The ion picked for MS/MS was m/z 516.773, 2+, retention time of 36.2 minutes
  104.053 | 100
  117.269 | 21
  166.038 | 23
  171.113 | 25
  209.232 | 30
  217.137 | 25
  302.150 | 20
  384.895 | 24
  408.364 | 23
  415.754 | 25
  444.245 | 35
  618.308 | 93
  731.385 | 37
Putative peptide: LGMISSPEAK - 0.90
Chemical formula: C44H77N11O15S
Cleavages seen: 4 of 9
From protein: Nesprin-2 (SYNE2, Q8WXH0)
Neutral mass: 1031.531 Da
Ions assigned:
m/z 104.053: imm(M)
m/z 171.113: b2
m/z 302.150: b3
m/z 444.245: y4
m/z 618.308: y6
m/z 731.385: y7

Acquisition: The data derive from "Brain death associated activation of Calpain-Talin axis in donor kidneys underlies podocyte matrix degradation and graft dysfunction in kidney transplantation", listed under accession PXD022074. Organism(s): Homo sapiens. Recorded for this sample: run type: fraction series; material: kidney cortex biopsy, pooled; fraction: gel slice 02. The digestion used trypsin. MS/MS acquired on Q Exactive HF.